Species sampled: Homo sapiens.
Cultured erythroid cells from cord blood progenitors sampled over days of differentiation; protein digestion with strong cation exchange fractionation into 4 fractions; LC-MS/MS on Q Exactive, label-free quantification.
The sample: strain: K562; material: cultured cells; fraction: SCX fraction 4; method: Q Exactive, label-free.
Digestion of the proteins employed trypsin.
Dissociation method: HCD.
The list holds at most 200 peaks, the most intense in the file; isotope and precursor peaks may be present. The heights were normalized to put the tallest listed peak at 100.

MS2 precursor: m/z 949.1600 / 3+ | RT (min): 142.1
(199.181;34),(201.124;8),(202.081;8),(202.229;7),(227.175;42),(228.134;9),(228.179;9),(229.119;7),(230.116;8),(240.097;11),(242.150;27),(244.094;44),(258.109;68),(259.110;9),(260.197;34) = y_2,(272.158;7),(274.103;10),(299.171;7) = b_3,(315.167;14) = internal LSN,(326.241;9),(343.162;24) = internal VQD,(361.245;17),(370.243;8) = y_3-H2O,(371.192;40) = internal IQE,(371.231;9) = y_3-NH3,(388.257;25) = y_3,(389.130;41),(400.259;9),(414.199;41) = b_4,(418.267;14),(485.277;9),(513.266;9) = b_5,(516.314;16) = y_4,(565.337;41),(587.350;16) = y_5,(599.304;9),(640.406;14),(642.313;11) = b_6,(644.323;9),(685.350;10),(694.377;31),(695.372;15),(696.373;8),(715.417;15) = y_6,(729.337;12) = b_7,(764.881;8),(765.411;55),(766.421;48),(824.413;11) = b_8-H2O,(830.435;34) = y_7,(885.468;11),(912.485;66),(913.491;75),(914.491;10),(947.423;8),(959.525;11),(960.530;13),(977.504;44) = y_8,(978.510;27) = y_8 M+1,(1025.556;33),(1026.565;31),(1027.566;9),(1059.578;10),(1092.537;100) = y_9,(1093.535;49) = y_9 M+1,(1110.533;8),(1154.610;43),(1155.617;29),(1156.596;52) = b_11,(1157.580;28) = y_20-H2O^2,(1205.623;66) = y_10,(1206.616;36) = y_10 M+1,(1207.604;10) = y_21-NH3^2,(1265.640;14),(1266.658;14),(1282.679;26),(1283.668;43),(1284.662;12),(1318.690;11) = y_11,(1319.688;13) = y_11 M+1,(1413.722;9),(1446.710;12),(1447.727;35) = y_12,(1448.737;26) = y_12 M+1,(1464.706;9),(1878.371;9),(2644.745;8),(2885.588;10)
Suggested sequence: AVQDVESLSNLIQEILDFDQAQQIK picked at isotope +1 (prob. 90%)
Modified residues: none | Calculated monoisotopic mass: 2843.4553 Da | Intensity explained: 41% | Backbone bonds with an ion: 17 of 24 | Protein: E3 ubiquitin-protein ligase RNF14 (RNF14, Q9UBS8) | Position in protein: 187-211 | Species: Homo sapiens | Order not fixed by the main ion series: A1-Q3, L8-L11, I12-Q13, I24-K25